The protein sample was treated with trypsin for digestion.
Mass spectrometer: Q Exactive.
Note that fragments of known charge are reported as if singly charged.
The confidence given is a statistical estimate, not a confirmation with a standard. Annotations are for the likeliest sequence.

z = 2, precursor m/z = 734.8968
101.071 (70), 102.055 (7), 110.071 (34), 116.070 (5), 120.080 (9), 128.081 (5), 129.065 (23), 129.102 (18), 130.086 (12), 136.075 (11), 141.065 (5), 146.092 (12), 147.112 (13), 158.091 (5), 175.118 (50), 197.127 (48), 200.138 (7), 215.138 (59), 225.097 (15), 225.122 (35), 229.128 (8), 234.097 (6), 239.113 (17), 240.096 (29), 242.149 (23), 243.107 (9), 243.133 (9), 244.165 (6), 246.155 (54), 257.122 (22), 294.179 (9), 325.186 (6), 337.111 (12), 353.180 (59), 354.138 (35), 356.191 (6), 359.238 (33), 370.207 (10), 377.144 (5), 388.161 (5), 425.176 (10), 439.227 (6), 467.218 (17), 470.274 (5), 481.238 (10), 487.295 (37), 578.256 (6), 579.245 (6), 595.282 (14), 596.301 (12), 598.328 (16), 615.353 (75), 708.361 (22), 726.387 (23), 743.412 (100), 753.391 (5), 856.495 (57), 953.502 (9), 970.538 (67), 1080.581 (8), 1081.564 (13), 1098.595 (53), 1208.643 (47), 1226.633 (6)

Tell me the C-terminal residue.
R, arginine.

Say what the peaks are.
743.412: y6; 615.353: y5; 101.071: immonium Q; 970.538: y8; 215.138: a2; 353.180: b3-H2O; 856.495: y7; 246.155: y2; 1098.595: y9; 175.118: y1; 487.295: y4; 225.122: b2-H2O; 359.238: y3; 242.149: int. LQ; 708.361: b6-H2O; 257.122: int. QQ; 598.328: y5-NH3; 595.282: b5-H2O; 1081.564: y9-NH3; 370.207: int. LQQ; 481.238: b4-H2O; 243.133: b2; 953.502: y8-NH3; 243.107: int. QN; 229.128: y2-NH3; 102.055: a1; 356.191: int. QNL; 470.274: y4-NH3; 158.091: y1-NH3

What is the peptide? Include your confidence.
ELQQNLQQQLAR
Confidence in the match: almost certain, 99%